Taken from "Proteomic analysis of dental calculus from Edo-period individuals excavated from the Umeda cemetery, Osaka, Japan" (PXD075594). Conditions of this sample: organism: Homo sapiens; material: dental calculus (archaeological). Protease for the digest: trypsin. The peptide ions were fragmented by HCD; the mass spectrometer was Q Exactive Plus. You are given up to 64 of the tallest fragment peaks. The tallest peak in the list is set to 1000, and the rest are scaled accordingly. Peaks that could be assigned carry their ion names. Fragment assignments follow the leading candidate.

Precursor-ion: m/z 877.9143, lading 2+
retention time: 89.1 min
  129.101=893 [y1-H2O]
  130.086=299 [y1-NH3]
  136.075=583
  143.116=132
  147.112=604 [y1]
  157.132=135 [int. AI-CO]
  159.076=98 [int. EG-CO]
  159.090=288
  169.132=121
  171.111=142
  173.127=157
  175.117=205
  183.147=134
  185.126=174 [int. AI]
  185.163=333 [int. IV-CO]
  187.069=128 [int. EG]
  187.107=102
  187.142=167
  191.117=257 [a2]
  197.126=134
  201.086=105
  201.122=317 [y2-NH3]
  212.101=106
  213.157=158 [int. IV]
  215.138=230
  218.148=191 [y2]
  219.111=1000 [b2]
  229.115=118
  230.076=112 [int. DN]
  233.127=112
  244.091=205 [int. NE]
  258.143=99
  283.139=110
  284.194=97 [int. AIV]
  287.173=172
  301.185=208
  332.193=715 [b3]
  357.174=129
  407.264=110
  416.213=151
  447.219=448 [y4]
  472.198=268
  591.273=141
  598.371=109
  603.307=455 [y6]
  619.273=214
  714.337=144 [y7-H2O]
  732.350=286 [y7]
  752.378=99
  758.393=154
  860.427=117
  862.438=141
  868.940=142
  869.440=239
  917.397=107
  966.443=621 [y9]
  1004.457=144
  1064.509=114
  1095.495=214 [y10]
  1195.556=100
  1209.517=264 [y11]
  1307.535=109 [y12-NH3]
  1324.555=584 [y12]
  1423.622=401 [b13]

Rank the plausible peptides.
FAIVDNESFEGVDNAK
P(correct): 0.99

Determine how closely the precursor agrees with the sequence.
The calculated m/z comes out at 877.9152, for an error of -1.1 ppm.

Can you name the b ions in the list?
b2, b3 and b13.

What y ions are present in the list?
y1, y2, y4, y6, y7, y9, y10, y11 and y12.